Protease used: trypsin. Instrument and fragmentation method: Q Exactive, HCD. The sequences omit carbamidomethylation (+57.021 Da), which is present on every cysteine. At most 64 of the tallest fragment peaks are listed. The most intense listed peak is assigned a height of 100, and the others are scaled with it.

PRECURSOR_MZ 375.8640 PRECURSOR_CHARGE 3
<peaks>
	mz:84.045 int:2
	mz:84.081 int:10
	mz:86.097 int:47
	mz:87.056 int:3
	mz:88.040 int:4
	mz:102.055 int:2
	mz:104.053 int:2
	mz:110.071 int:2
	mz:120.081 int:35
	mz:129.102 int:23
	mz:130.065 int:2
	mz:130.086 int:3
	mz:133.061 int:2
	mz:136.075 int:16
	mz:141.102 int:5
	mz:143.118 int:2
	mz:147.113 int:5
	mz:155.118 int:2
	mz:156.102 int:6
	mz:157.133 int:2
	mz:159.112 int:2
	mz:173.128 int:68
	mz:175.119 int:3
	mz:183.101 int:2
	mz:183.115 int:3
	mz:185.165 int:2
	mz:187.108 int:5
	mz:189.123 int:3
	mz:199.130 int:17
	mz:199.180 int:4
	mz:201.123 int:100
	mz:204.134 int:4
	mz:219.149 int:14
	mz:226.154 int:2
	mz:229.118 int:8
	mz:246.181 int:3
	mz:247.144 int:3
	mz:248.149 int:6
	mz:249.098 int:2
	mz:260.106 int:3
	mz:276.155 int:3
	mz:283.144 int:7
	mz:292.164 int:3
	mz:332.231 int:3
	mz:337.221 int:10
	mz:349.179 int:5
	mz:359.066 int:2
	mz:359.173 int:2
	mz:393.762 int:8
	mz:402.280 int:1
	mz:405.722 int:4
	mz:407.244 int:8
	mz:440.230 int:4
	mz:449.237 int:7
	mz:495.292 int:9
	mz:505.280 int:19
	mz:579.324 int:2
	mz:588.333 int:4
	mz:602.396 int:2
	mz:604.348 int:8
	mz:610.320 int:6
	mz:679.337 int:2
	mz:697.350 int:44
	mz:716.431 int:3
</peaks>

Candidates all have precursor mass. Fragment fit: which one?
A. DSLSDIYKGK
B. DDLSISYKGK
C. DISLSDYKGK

C, which is DISLSDYKGK. Ion matches (b and y): 6 for A, 5 for B and 11 for C.

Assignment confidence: 99%
What each peak is:
ion	m/z
a2	201.123
L/I immonium	86.097
y6	697.350
y1-H2O	129.102
Y immonium	136.075
K-NH3 immonium	84.081
y4	495.292
b2	229.118
y8²⁺	449.237
y5	610.320
y4²⁺	248.149
y6²⁺	349.179
y1	147.113
y2-NH3	187.108
y7²⁺	405.722
y8-H2O²⁺	440.230
a1	88.040
y2	204.134
int(YK)	292.164
y3	332.231
y1-NH3	130.086
y6-H2O	679.337